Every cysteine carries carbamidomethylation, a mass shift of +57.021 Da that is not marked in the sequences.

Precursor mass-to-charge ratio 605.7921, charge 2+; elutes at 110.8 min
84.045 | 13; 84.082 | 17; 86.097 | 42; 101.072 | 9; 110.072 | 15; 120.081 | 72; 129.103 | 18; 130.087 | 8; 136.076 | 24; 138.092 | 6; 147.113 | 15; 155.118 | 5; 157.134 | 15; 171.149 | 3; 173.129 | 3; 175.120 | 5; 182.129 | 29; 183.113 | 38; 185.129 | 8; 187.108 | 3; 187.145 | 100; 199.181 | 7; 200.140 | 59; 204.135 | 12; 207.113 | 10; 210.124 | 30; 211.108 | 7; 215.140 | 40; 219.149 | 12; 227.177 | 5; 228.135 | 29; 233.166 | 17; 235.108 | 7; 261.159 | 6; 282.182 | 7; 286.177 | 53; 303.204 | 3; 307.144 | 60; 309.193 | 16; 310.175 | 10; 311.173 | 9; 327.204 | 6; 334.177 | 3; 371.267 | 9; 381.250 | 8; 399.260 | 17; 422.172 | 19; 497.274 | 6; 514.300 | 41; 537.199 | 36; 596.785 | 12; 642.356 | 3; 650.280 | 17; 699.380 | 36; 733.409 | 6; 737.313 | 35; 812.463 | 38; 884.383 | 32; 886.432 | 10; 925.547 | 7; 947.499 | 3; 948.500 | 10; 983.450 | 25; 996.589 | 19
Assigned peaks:
147.113,y(1)
307.144,y(2)
422.172,y(3)
537.199,y(4)
650.280,y(5)
737.313,y(6)
884.383,y(7)
983.450,y(8)
228.135,b(2)
327.204,b(3)
129.103,y(1)-H2O
130.087,y(1)-NH3
210.124,b(2)-H2O
211.108,b(2)-NH3
309.193,b(3)-H2O
310.175,b(3)-NH3
886.432,b(8)-H2O
101.072,a(1)
200.140,a(2)
596.785,precursor-H2O²⁺
207.113,FS-CO internal
235.108,FS internal
334.177,VFS internal
84.045,immonium Q-NH3
84.082,immonium K-NH3
86.097,immonium L/I
120.081,immonium F
Peptide candidates:
* QVVFSIN(deam)DCK	0.99
Mods: deamidation on N7
Mass error: -0.3 ppm
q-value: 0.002
Neutral mass: 1209.570 Da
Residues the ladder does not order: Q1-V2

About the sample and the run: Conditions of this sample: organism: Helicobacter pylori. The peptides come from proteins digested with trypsin.